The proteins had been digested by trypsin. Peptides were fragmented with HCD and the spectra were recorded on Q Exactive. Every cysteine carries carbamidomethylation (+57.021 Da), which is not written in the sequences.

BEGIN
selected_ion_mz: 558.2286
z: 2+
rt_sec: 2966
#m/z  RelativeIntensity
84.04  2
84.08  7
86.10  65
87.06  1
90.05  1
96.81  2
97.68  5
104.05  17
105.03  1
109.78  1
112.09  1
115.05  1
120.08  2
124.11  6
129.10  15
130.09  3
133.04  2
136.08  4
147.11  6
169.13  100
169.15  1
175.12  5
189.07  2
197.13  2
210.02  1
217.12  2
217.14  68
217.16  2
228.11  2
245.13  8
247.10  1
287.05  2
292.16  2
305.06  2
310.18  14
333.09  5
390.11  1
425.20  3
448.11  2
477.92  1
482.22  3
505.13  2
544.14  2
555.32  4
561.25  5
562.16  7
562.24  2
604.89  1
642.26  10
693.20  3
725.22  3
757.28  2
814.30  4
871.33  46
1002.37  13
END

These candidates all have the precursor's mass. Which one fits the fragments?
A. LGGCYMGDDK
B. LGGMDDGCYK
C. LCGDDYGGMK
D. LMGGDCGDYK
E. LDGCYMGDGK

Answer D: LMGGDCGDYK. Ion matches (b and y): 2 for A, 5 for B, 2 for C, 10 for D and 2 for E.

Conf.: firm, 99%
Fragment annotation:
147.11	y1
310.18	y2
425.20	y3
482.22	y4
642.26	y5
757.28	y6
814.30	y7
871.33	y8
1002.37	y9
245.13	b2
129.10	y1-H2O
130.09	y1-NH3
292.16	y2-H2O
217.14	a2
87.06	internal GG-CO
115.05	internal GG
189.07	internal MG
333.09	internal GDC
390.11	internal GGDC
84.08	imm. K-NH3
86.10	imm. L/I
104.05	imm. M
133.04	imm. C(cam)
136.08	imm. Y